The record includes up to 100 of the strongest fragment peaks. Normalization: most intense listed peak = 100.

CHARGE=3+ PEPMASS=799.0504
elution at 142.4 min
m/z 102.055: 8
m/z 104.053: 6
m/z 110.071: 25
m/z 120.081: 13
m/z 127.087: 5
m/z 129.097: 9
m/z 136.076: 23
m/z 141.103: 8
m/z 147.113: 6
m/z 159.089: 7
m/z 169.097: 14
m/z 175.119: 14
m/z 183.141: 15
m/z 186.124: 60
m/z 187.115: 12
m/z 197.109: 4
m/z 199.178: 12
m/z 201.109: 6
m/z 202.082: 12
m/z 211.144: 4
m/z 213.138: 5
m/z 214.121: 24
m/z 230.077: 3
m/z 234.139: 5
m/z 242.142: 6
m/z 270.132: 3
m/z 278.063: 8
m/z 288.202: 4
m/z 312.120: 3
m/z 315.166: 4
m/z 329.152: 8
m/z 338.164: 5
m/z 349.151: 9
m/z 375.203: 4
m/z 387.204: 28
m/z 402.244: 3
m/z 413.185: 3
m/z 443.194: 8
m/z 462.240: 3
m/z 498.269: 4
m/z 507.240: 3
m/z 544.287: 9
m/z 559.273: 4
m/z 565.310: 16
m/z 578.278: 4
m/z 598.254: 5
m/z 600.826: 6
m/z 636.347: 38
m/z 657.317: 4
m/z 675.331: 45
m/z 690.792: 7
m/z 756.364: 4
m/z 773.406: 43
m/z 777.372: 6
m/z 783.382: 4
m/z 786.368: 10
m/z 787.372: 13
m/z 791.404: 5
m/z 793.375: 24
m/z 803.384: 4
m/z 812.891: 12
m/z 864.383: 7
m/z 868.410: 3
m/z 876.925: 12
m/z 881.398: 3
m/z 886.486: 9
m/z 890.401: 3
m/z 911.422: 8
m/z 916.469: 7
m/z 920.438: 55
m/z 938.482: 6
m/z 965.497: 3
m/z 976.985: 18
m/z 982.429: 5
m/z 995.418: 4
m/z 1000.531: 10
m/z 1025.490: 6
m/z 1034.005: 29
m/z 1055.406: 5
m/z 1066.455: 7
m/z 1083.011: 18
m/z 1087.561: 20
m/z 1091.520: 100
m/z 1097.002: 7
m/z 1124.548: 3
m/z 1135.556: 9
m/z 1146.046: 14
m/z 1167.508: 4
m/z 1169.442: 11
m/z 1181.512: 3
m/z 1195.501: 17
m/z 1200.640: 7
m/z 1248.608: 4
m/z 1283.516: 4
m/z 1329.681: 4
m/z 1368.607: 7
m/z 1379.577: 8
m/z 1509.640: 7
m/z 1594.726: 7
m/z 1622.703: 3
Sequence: none found

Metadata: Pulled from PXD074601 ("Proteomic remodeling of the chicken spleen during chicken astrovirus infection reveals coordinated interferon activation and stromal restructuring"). The material is from Gallus gallus. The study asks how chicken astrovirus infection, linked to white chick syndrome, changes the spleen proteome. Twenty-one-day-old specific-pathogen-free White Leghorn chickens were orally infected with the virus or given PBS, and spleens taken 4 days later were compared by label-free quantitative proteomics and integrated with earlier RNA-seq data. Recorded for this sample: strain: specific-pathogen-free White Leghorn; material: spleen; time: 4 days post-infection. Digest: trypsin. The mass spectrometer used for acquisition was Q Exactive.